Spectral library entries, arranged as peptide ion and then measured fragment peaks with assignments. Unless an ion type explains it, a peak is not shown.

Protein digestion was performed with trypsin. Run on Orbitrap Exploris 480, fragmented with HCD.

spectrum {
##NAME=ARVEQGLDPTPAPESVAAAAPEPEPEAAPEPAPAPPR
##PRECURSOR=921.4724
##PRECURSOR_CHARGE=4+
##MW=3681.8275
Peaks
141.1037	4.2 = PA-CO internal
169.0977	7.5 = PA internal
171.1140	16.2 = GL internal
181.0979	6.1 = PT-H2O internal
199.1091	29.7 = PT internal
227.1038	49.0 = PE internal
269.1615	7.7 = y5++
296.1249	7.2 = DPT-H2O internal
298.1415	21.0 = APE internal
314.1367	5.0 = DPT internal
353.2061	11.1 = y7++
369.1770	16.7 = AAPE internal
369.2276	7.9 = y3
395.1936	9.4 = PAPE internal
453.1990	24.9 = PEPE internal
466.2520	15.8 = y9++
484.2403	6.1 = PESVA internal
524.2333	10.2 = PEPEA internal
537.3212	13.9 = y5
581.2972	4.7 = PAPESV internal
595.2734	16.6 = PEPEAA internal
650.3409	30.8 = y13++
705.4088	35.6 = y7
754.4114	9.4 = b7
763.3936	16.1 = y15++
766.3715	6.2 = b15-NH3++
815.4025	8.6 = b16-H2O++
815.9178	8.8 = b16-NH3++
824.4207	4.8 = b16++
851.4249	5.6 = b8-H2O
859.9405	13.8 = b17++
860.4437	16.3 = b17++ iso1
867.4322	4.7 = y17-H2O++
869.4510	27.2 = b8
876.4388	13.2 = y17++
876.9373	18.4 = y17++ iso1
895.4448	9.7 = b18++
911.9535	4.4 = y18++
916.9734	7.3 = precursor-H2O++++
917.2211	16.3 = precursor-NH3++++
917.4709	12.7 = precursor-NH3++++ iso1
930.9832	12.6 = b19++
931.5032	100.0 = y9
966.4879	8.7 = b9
1002.5359	13.2 = y10
1067.5537	27.6 = b10
1073.5883	12.4 = y11
1235.6467	24.8 = b12
1299.6683	23.6 = y13
1525.7904	5.2 = y15
1931.9961	6.8 = b20
}
Estimated probability: 0.99

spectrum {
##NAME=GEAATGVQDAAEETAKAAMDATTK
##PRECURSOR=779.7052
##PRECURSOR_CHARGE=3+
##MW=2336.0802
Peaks
101.0715	12.1 = Imm-Q
129.1031	81.9 = y1-H2O
147.1138	25.5 = y1
159.0779	25.0 = a2
187.0717	61.2 = b2
228.1360	11.5 = VQ internal
230.1157	11.8 = a3
240.0982	12.7 = b3-H2O
244.1303	14.6 = AAT internal
258.1107	88.6 = b3
301.1523	12.3 = a4
329.1476	18.3 = b4
412.1895	15.8 = b5-H2O
420.2481	18.4 = y4
430.1942	19.6 = b5
737.3510	23.1 = y7
808.3857	18.9 = y8
812.3892	35.5 = y16++
867.4097	12.6 = y17-H2O++
867.9091	31.5 = y17-NH3++
876.4028	73.5 = y17++
925.9465	32.9 = y18++
936.4724	19.0 = y9
954.4590	100.0 = y19++
995.9874	15.3 = y20-H2O++
1004.9915	77.3 = y20++
1040.5120	25.4 = y21++
1237.6085	16.0 = y12
}
Estimated probability: 0.99

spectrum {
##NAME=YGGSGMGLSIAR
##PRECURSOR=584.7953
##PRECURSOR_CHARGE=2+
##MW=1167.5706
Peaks
104.0537	5.3 = Imm-M
136.0764	100.0 = Imm-Y
143.1190	5.8 = GL-CO internal
145.0625	4.6 = GS internal
171.1123	3.3 = GL internal
175.1205	11.3 = y1
193.0984	10.4 = a2
201.1245	3.6 = LS internal
202.0856	3.2 = GGS internal
221.0936	27.0 = b2
246.1585	4.3 = y2
278.1166	12.4 = b3
347.1360	5.6 = b4-H2O
446.2778	24.4 = y4
465.7498	7.6 = y10-H2O++
494.2619	5.5 = y11-H2O++
559.3602	10.2 = y5
575.7908	3.8 = precursor-H2O++
576.2832	5.1 = precursor-NH3++
616.3807	74.7 = y6
747.4182	22.3 = y7
804.4430	43.7 = y8
891.4832	21.7 = y9
948.5004	34.1 = y10
987.5096	3.4 = y11-H2O
1005.5197	57.1 = y11
}
Estimated probability: 0.99

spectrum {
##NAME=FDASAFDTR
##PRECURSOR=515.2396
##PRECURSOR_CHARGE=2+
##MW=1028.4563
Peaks
120.0814	100.0 = Imm-F
131.0824	1.5 = AS-CO internal
158.0937	1.1 = y1-NH3
159.0779	3.2 = AS internal
175.1199	5.7 = y1
187.0723	1.5 = DA internal
191.1192	4.3 = AF-CO internal
219.1156	1.0 = AF internal
235.1091	23.5 = a2
256.0953	1.5 = DAS-H2O internal
259.1417	1.4 = y2-NH3
263.1042	32.3 = b2
274.1044	1.1 = DAS internal
276.1684	37.0 = y2
334.1411	6.2 = b3
374.1728	1.5 = y3-NH3
391.1936	2.8 = y3
403.1622	3.1 = b4-H2O
521.2382	1.0 = y4-NH3
538.2647	11.6 = y4
609.3030	19.1 = y5
678.3219	1.1 = y6-H2O
696.3350	30.8 = y6
749.3561	2.3 = y7-H2O
767.3727	45.8 = y7
864.3887	2.7 = y8-H2O
865.3768	1.1 = y8-NH3
882.4005	25.9 = y8
}
Estimated probability: 0.99